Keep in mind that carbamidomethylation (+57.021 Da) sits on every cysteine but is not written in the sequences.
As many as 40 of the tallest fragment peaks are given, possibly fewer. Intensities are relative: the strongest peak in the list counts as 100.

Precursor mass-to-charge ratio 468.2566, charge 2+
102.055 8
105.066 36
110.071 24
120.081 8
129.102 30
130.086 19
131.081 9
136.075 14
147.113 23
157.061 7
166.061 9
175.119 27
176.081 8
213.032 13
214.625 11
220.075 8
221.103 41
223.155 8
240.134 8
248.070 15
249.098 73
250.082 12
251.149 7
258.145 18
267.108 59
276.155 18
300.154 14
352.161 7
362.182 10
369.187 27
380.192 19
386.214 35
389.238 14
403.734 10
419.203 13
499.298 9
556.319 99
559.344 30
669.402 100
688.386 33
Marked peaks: 175.12 (y1 +R) | 386.21 (y3 +PN) | 499.30 (y4 +L) | 556.32 (y5 +G) | 669.40 (y6 +L) | 403.73 (y7^2 +H) | 267.11 (b2 +EH) | 380.19 (b3 +L) | 369.19 (y3-NH3) | 249.10 (b2-H2O) | 362.18 (b3-H2O) | 419.20 (b4-H2O) | 102.06 (a1) | 223.16 (int. HL-CO) | 251.15 (int. HL) | 110.07 (imm(H))
Assignment: EHLGLPNR
Assignment confidence: confident, 99%
Also possible: nothing close
Mods: none; Formula: C40H66N14O12; Precursor error: +0.2 ppm; Intensity explained: 56%; Bonds covered: 6 of 7; Observed mass: 934.499 Da; Order not shown by the fragments: P6-N7

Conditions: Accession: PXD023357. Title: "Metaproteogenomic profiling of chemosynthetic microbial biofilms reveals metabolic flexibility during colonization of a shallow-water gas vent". Recorded for this sample: organism: microbial mat metagenome (Epsilon- and Gammaproteobacteria); material: filamentous microbial biofilm; setting: shallow-water marine gas vent, about 3 m depth; extract: total protein, Laemmli buffer and urea, in-gel trypsin digest; method: label-free nanoLC-MS/MS, C18, Q Exactive HF, data-dependent acquisition. Proteins were proteolysed with trypsin.